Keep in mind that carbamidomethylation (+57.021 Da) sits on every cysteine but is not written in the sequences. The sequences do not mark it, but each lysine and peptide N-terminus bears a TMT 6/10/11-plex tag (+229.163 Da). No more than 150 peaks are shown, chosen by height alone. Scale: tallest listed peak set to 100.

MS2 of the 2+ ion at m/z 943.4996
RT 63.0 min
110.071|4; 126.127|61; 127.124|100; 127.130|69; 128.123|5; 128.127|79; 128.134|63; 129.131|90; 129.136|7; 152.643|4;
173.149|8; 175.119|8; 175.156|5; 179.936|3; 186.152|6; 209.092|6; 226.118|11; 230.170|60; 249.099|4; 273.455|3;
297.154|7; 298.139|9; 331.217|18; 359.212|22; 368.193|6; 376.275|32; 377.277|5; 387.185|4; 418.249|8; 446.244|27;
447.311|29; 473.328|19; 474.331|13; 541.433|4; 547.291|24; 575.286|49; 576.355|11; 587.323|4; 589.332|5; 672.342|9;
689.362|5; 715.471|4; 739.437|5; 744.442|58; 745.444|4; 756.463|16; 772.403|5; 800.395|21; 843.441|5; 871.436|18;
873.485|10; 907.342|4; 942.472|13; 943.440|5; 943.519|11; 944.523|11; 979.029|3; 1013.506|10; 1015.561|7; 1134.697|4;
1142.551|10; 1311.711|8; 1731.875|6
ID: ESEPQAAAEPAEAK
Probability: 99%
Theoretical neutral mass: 1884.9835 Da
Intensity explained: 84%
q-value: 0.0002
Order not fixed by the main ion series: P10-A11
What each peak is: tag reporter 127.124; tag reporter 129.131; tag reporter 128.127; tag reporter 127.130; tag reporter 128.134; tag reporter 126.127; cleaved tag 230.170; y5 744.442; b3 575.286; y1 376.275; y2 447.311; b2 446.244; a3 547.291; b1 359.212; b5 800.395; b6 871.436; a1 331.217; y3 576.355; internal-PQ 226.118; b9 1142.551; b8 1013.506; y6 873.485; b4 672.342; internal-AEP 298.139; a2 418.249; y11 1311.711; y8 1015.561; tag reporter 129.136; internal-PQA 297.154; internal-PQAA 368.193; a5 772.403; y1 13C 377.277; a6 843.441; tag reporter 128.123; y5 13C 745.444

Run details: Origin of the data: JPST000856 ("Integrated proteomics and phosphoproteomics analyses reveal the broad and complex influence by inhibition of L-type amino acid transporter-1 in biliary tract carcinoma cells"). Organism(s): Homo sapiens. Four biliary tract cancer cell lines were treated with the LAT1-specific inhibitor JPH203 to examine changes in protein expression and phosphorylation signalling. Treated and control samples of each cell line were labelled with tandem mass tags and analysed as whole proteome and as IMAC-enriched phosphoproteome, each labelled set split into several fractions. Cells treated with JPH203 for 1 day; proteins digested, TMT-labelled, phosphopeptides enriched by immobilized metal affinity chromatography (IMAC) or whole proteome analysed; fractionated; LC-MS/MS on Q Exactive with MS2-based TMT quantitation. Sample details: strain: KKU-055; material: biliary tract cancer cells; extract: whole proteome. Cleaved with trypsin. Source instrument: Q Exactive.